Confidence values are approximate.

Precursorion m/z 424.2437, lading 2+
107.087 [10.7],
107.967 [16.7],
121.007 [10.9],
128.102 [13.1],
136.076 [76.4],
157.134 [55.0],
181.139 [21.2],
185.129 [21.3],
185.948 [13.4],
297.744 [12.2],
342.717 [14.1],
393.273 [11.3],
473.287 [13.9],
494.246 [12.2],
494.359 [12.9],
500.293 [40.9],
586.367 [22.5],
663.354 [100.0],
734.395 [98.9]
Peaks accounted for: 181.139: y1 +R[Label:13C(6)], 500.293: y4 +TFA, 663.354: y5 +Y, 734.395: y6 +A, 185.129: b2 +IA, 157.134: a2, 136.076: imm. Y
First choice: IAYTFAR[Label:13C(6)]
Certainty: firm, 98%
PTMs: a heavy SILAC label on R7
Molecular formula: C34[13C]6H60N10O10
Calculated mass: 846.4695 Da
Precursor error: +3.9 ppm
Intensity explained: 72%
Backbone bonds with an ion: 4 of 6
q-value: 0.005
Precursor neutral mass: 846.473 Da
Order taken from the database: T4-A6

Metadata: Biological source: Homo sapiens. Recorded for this sample: strain: SNU-5; material: cells; health: stomach cancer; fraction: fraction 7. Proteolytic enzyme: trypsin. The measurements used Q Exactive as the mass spectrometer and HCD for fragmentation.